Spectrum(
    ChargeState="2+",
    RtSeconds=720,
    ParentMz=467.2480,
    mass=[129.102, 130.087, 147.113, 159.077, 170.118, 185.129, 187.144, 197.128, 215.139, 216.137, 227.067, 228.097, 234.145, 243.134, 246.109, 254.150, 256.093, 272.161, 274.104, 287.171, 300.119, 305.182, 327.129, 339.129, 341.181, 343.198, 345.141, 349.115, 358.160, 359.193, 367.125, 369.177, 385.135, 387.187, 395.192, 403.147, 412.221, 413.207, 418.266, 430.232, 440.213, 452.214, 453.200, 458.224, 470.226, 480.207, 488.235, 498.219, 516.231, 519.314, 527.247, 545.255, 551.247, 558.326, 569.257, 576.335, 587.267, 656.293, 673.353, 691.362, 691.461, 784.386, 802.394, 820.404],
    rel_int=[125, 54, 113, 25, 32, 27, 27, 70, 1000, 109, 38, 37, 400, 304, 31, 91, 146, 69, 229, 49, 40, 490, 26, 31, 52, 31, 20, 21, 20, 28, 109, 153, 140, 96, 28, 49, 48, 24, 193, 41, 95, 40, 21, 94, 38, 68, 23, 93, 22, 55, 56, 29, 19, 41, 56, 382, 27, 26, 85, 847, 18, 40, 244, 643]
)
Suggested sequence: IEDGTLASK
Estimated confidence: almost certain
Calculated mass: 932.4815 Da
Mass error: -0.0 ppm
Cleavages seen: 8 of 8
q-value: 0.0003
From protein: Apolipoprotein B-100 (APOB, P04114)
Residues: 3936-3944
Protein's organism: Homo sapiens
Measured neutral mass: 932.481 Da
Assigned peaks:
| m/z | ion |
|---|---|
| 215.14 | a2 |
| 691.36 | y7 |
| 820.40 | y8 |
| 305.18 | y3 |
| 234.15 | y2 |
| 576.34 | y6 |
| 243.13 | b2 |
| 802.39 | y8-H2O |
| 274.10 | DGT internal |
| 418.27 | y4 |
| 256.09 | DGT-H2O internal |
| 129.10 | y1-H2O |
| 147.11 | y1 |
| 216.14 | y2-H2O |
| 387.19 | DGTL internal |
| 498.22 | b5-H2O |
| 254.15 | GTL-H2O internal |
| 673.35 | y7-H2O |
| 272.16 | GTL internal |
| 519.31 | y5 |
| 130.09 | y1-NH3 |
| 403.15 | EDGT internal |
| 287.17 | y3-H2O |
| 558.33 | y6-H2O |
| 343.20 | GTLA internal |
| 185.13 | LA internal |
| 159.08 | GT internal |
| 488.24 | a5 |
| 516.23 | b5 |
| 358.16 | b3 |

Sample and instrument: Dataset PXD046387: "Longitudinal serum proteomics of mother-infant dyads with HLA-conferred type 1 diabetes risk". Sample source (organism): Homo sapiens. The sample: material: serum; clinical group: HLA-conferred type 1 diabetes risk. Proteolysis was carried out with trypsin. Peptides were fragmented with HCD and the spectra were recorded on Q Exactive HF.